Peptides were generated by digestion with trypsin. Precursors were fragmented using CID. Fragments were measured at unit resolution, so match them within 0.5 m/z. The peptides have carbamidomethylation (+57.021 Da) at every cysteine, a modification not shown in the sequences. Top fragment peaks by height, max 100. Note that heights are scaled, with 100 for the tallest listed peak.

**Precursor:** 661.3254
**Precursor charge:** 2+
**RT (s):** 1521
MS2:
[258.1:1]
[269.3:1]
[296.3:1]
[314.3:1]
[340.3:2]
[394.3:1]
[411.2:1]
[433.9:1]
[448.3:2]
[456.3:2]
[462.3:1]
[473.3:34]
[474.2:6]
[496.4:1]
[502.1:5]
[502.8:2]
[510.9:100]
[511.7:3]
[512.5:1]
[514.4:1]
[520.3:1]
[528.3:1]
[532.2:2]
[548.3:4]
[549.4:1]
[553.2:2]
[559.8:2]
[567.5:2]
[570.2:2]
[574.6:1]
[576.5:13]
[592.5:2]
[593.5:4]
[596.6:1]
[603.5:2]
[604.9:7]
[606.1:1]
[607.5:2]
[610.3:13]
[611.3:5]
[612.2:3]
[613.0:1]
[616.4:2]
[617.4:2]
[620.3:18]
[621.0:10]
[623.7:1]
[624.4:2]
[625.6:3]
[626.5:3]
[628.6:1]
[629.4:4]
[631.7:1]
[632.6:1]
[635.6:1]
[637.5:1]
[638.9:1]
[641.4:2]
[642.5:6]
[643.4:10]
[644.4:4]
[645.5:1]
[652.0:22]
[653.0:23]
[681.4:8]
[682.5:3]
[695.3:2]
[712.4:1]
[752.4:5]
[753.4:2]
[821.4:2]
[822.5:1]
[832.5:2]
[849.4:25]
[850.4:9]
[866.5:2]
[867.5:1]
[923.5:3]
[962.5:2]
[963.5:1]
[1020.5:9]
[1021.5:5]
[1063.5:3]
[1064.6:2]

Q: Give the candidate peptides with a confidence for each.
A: IGMPGNAAHPNSR
Reliability: 0.99

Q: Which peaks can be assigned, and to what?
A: 473.3 y4, 474.2 y4 M+1, 510.9 y10++, 553.2 b6-NH3, 576.5 y11++, 604.9 y12++, 610.3 y5, 611.3 y5 M+1, 624.4 b7-NH3, 681.4 y6, 682.5 y6 M+1, 752.4 y7, 753.4 y7 M+1, 832.5 b9-NH3, 849.4 b9, 850.4 b9 M+1, 923.5 y9, 1020.5 y10, 1021.5 y10 M+1

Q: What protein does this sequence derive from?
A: phosphoenolpyruvate carboxykinase (GTP) (CGI_10014916, K1QEA6), residues 404 to 416; number of other genes with the same peptide: 1.